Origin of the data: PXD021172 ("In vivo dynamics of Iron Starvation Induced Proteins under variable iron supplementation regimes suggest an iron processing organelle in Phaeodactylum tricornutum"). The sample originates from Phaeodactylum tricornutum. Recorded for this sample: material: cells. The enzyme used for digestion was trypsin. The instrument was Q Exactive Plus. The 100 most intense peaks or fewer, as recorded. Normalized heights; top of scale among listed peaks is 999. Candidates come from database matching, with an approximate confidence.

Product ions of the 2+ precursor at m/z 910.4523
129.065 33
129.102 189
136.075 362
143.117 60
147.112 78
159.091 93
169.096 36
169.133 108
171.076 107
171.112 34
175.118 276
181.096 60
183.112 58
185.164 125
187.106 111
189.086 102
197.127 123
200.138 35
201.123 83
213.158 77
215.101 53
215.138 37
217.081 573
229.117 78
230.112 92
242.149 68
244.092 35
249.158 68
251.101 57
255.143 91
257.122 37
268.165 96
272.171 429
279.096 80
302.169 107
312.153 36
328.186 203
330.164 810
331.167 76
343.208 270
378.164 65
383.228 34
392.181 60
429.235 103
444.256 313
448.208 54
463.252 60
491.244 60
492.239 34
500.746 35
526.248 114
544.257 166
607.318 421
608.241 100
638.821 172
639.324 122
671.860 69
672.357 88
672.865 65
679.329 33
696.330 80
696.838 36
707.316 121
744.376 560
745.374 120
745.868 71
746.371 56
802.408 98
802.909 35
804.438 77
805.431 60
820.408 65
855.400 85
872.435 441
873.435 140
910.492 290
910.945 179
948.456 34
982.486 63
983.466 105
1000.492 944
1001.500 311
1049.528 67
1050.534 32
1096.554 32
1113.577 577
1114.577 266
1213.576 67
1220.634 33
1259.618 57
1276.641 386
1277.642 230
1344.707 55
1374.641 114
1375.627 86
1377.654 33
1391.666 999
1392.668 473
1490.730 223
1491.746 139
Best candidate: TDLVDYIQQHYTAPR (almost certain)
Modified residues: none
Calculated monoisotopic mass: 1818.8901 Da
Precursor mass error: -0.0 ppm
Share of listed intensity explained: 82%
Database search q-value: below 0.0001
From protein: Mitochondrial processing peptidase (PTTT1_LOCUS9758, A0A8J9S0U3)
Residues: 198-212
Organism: Phaeodactylum tricornutum
Measured neutral mass: 1818.890 Da
What each peak is: imm(Y) 136.075 | internal AP 169.096 | y1 175.118 | internal LV-CO 185.164 | internal VD-CO 187.106 | a2 189.086 | internal DL-CO 201.123 | internal LV 213.158 | internal VD 215.101 | b2 217.081 | internal DL 229.117 | internal IQ 242.149 | internal DY-CO 251.101 | y2-NH3 255.143 | internal QQ 257.122 | y2 272.171 | internal DY 279.096 | a3 302.169 | b3-H2O 312.153 | internal DLV 328.186 | b3 330.164 | b3 iso1 331.167 | y3 343.208 | internal VDY 378.164 | internal DYI 392.181 | b4 429.235 | y4 444.256 | internal LVDY 491.244 | y8-NH3++ 492.239 | y8++ 500.746 | b5-H2O 526.248 | b5 544.257 | y5 607.318 | y10++ 638.821 | y10++ iso1 639.324 | a6 679.329 | y11++ 696.330 | y11++ iso1 696.838 | b6 707.316 | y6 744.376 | y6 iso1 745.374 | y6 iso2 746.371 | y13++ 802.408 | y13++ iso1 802.909 | b7 820.408 | y7-NH3 855.400 | y7 872.435 | y7 iso1 873.435 | b8 948.456 | y8-H2O 982.486 | y8-NH3 983.466 | y8 1000.492 | y8 iso1 1001.500 | y9-NH3 1096.554 | y9 1113.577 | y9 iso1 1114.577 | b10 1213.576 | y10-NH3 1259.618 | y10 1276.641 | y10 iso1 1277.642 | y11-NH3 1374.641 | y11 1391.666 | y11 iso1 1392.668 | y12 1490.730 | y12 iso1 1491.746